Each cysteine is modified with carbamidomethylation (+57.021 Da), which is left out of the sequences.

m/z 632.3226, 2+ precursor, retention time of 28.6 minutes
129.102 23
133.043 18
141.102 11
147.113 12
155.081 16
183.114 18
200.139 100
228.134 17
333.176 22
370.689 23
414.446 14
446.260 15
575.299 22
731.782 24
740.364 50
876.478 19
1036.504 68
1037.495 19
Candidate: NLCSK[GG]TIGEK
Chance of being right: 99%
Backbone bonds with an ion: 6 of 9 | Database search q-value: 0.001 | Protein match: Serine--tRNA ligase, cytoplasmic (Sars1, P26638) | Location: 58-67 | Residues the ladder does not order: S4-T6, G8-E9
Fragment annotation: y1-H2O (129.102), Imm-C(cam) (133.043), y1 (147.113), a2 (200.139), b2 (228.134), y3 (333.176), y4 (446.260), y9²⁺ (575.299), y7 (876.478), y8 (1036.504)

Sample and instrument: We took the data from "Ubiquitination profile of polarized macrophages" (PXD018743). The biological material was derived from Mus musculus. Sample details: material: macrophages; treatment: vehicle (PBS); extract: K-ε-GG ubiquitin remnant peptide enrichment. Proteolytic enzyme: trypsin. The spectra come from Q Exactive, and fragmentation was by HCD.